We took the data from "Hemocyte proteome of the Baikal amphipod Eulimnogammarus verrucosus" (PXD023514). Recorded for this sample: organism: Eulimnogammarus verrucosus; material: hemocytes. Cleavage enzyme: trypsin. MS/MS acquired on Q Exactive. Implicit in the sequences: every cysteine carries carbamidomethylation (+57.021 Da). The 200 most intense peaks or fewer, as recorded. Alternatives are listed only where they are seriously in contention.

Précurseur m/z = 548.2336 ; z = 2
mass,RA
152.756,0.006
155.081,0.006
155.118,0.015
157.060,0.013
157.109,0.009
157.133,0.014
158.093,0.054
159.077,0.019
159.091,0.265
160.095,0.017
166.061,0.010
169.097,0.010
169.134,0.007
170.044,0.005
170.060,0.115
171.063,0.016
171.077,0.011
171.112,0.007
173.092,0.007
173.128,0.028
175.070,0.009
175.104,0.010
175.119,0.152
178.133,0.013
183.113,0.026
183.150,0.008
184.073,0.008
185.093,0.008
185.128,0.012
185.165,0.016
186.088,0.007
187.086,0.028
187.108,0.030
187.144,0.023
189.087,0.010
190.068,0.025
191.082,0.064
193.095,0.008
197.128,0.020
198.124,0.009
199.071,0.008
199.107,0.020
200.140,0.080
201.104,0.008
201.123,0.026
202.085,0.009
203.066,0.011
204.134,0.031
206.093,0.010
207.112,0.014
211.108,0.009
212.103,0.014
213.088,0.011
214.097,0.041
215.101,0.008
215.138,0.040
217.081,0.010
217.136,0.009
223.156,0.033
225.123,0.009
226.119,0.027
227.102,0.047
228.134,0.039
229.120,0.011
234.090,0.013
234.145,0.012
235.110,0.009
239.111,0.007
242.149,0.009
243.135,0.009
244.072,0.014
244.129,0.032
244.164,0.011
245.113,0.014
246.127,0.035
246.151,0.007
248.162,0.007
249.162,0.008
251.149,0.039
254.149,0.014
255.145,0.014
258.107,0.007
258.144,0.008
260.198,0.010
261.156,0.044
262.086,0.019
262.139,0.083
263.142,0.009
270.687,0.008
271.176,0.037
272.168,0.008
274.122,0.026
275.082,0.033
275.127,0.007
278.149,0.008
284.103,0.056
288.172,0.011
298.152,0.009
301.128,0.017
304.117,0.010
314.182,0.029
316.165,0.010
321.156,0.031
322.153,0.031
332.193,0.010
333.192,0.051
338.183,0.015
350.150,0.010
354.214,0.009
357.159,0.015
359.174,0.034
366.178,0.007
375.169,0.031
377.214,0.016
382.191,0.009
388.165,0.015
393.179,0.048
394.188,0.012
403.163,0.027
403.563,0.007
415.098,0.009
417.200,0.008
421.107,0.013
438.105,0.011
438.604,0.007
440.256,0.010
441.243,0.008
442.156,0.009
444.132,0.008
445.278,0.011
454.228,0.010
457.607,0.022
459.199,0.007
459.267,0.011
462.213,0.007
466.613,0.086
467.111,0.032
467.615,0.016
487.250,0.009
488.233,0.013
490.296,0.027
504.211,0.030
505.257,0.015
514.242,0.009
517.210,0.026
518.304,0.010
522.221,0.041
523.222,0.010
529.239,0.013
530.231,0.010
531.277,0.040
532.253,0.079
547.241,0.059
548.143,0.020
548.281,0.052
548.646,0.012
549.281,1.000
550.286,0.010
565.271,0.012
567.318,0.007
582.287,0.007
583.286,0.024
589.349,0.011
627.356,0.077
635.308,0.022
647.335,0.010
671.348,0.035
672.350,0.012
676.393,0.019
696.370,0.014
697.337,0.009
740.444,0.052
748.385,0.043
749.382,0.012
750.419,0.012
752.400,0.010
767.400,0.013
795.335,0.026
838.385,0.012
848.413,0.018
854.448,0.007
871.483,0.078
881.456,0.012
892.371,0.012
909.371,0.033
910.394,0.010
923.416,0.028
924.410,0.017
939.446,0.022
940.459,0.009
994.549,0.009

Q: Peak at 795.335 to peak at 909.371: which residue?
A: Between the peaks lies a gap of 114.036, matching asparagine (N), for which the residue mass is 114.043.

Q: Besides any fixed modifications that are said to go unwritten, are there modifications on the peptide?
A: None to report.

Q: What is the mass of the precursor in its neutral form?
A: 1094.453 Da, which is the difference m/z − 1.00728 multiplied by 2.

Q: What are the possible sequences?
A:
1. WNCIEMDK, high, 99%

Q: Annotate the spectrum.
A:
159.091: imm. W
160.095: imm. W isotope
244.129: y2-H2O
245.113: y2-NH3
262.139: y2
263.142: y2 isotope
284.103: b2-NH3
301.128: b2
375.169: y3-H2O
388.165: int(NCI)
393.179: y3
403.163: int(CIE)
444.132: b3-NH3
504.211: y4-H2O
517.210: int(NCIE)
522.221: y4
523.222: y4 isotope
635.308: y5
795.335: y6
909.371: y7